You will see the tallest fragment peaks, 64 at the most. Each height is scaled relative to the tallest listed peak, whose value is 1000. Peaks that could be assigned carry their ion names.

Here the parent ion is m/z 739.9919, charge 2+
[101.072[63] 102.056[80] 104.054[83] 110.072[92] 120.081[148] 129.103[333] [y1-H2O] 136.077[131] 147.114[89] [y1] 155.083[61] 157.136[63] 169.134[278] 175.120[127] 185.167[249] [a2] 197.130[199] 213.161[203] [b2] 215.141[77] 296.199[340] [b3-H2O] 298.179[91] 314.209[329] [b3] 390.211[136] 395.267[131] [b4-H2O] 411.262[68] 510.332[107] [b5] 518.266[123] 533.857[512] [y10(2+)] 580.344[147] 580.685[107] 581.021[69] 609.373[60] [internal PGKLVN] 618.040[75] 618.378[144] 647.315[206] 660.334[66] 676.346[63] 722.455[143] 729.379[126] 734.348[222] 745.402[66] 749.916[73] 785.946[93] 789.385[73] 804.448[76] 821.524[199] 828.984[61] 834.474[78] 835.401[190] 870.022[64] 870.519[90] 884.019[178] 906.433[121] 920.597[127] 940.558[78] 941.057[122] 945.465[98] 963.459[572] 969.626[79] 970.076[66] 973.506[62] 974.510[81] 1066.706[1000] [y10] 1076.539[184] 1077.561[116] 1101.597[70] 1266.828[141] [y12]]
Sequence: VITVPGKLVNLVVK
Match probability: 0.90
Modifications: none; Theoretical neutral mass: 1477.9596 Da; Error: +6.5 ppm; Share of listed intensity explained: 36%; Cleavages seen: 5 of 13; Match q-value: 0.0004; Protein: Leucine--tRNA ligase (leuS, A0A8S0VVF4); Organism: Acididesulfobacillus acetoxydans; Precursor neutral mass: 1477.969 Da
Probable second peptide in the scan: PVTLVKERFPSKVGEVILGATSEQGGTR (4+, m/z 739.67): y1 175.120, b2 197.130, b3 298.179, y4 390.211, b4 411.262, y6 647.315, y7 734.348, y8 835.401, y9 906.433, y10 963.459, y11 1076.539

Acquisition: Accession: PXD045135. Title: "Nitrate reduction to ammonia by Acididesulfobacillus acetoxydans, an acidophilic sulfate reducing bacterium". Sample organism: Acididesulfobacillus acetoxydans. Conditions of this sample: strain: DSM 29876; material: cells; medium: anoxic basal medium with glycerol and yeast extract; time: mid-exponential phase; treatment: sulfate as electron acceptor (20 mM sulfate). The digesting enzyme was trypsin. Acquired on Orbitrap Exploris 480 with HCD.